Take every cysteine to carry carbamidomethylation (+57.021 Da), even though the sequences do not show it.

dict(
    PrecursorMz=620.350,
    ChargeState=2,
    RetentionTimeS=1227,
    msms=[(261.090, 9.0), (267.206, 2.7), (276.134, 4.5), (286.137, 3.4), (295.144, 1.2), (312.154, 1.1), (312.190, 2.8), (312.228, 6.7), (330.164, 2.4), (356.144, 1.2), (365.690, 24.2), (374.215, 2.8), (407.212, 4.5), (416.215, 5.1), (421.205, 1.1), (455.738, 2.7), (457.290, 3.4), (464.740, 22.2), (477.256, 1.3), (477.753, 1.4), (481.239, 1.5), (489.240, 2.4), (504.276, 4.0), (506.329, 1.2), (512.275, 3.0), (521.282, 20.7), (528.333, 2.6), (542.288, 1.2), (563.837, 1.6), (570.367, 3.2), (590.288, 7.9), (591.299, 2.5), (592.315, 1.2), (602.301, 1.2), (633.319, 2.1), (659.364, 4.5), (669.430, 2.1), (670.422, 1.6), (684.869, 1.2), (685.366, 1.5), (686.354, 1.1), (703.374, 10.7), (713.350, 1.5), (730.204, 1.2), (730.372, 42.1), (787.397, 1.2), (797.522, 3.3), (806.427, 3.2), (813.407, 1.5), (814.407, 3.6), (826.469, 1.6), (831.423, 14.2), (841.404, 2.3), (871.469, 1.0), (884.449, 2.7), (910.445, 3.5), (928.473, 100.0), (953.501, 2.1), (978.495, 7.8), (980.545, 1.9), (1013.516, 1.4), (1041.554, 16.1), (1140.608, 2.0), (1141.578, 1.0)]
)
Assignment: VVLPTPETVER
Estimated confidence: confident
Also possible: none
Modified residues: none | Theoretical neutral mass: 1238.6871 Da | Backbone bonds with an ion: 6 of 10 | Observed mass: 1238.685 Da | Stretches of unproven order: T8-R11
Peak labels: int. ETV-H2O (312.15); int. LPT (312.19); b3 (312.23); int. ETV (330.16); y6(2+) (365.69); y7-H2O(2+) (407.21); y7(2+) (416.22); y8-H2O(2+) (455.74); y8(2+) (464.74); y4 (504.28); y9-H2O(2+) (512.28); y9(2+) (521.28); y5 (633.32); y6-NH3 (713.35); y6 (730.37); y7-H2O (813.41); y7 (831.42); y8 (928.47); y9 (1041.55)
Probable co-eluting peptide: MEFQLTDAQR, charge 2, m/z 619.79; its peaks: b2 (261.09); y3 (374.22); y4 (489.24); y5 (590.29); y6 (703.37); y8 (978.50)

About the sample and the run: organism=Myxococcus xanthus. Enzymatic digestion was performed using trypsin. Peptides were fragmented with HCD and the spectra were recorded on Orbitrap Exploris 480.